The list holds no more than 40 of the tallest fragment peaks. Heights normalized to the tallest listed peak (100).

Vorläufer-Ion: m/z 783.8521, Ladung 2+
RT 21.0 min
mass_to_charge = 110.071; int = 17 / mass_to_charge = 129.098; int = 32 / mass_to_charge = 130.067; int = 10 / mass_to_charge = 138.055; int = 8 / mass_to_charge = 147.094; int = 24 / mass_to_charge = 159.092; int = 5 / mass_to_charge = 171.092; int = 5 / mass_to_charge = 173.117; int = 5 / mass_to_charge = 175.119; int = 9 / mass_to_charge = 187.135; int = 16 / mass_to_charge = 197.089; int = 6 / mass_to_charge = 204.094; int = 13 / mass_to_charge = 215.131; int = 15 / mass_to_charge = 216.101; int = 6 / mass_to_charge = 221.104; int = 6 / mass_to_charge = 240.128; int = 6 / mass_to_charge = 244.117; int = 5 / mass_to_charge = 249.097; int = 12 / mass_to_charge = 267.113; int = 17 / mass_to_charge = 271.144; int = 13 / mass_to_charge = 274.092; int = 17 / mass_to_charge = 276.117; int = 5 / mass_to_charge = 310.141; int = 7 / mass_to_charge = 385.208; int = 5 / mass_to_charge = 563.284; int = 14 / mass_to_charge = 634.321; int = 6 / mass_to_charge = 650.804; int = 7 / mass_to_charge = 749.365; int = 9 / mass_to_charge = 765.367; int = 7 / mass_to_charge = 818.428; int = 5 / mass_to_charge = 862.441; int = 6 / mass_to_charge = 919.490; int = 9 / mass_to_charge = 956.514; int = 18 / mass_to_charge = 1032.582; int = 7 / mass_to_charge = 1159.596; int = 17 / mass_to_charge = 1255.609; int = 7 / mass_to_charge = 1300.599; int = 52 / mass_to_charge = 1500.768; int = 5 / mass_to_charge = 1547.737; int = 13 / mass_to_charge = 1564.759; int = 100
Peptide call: EHPYYQNISMER (prob. 90%)
Modified residues: none
Formula: C68H99N19O22S
Calculated mass: 1565.6933 Da
Matched intensity: 23%
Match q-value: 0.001
Protein match: Phosphoglycerate mutase (EOD39_19926, A0A444UWU5)
Residues: 130-141
Residues whose order the peaks leave open: E1-H2, P3-Q6, N7-E11
Interpreted peaks: y10 = 1300.599; b2 = 267.113; immonium H = 110.071; b2-18 = 249.097; y6 = 749.365; y1 = 175.119; y10^2 = 650.804

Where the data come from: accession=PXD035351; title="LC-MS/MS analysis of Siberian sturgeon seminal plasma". The biological material was derived from Acipenser baerii. Sample conditions: material: seminal plasma; treatment: LH-RH injection. Cleavage enzyme: trypsin. MS used: Orbitrap Exploris 480.